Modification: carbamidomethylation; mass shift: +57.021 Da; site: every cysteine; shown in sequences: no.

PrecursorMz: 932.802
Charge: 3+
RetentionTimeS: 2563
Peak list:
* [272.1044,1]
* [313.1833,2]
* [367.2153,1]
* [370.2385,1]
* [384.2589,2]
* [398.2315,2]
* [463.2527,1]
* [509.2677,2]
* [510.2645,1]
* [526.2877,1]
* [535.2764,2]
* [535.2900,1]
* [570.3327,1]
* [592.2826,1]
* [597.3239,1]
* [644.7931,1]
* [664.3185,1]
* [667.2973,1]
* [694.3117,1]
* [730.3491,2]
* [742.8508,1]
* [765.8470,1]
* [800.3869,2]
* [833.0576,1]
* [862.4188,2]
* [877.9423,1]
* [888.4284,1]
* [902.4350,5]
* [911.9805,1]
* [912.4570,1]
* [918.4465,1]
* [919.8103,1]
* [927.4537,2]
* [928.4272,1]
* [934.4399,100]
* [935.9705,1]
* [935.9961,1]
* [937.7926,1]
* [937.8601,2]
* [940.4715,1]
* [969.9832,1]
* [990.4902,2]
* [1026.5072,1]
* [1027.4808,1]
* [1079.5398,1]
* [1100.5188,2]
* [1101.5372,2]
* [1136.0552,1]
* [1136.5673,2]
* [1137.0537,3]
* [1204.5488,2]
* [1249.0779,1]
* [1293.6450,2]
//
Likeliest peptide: VLAQNAGYDPQETLVK[+43.0058]VQAEHVESK, speculative, 30%
Measured neutral mass: 2795.384 Da
Explained peaks: {"b5-NH3": 509.2677, "b5": 526.2877, "b6": 597.3239, "b8-NH3": 800.3869, "y8": 927.4537, "y17^2+": 990.4902, "y9": 1026.5072, "y19^2+": 1100.5188, "y20^2+": 1136.0552}

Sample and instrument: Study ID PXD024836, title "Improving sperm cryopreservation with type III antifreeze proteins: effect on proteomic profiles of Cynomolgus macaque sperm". Conditions of this sample: organism: Macaca fascicularis; material: sperm. Proteins were cut into peptides with trypsin. Instrument | timsTOF Pro.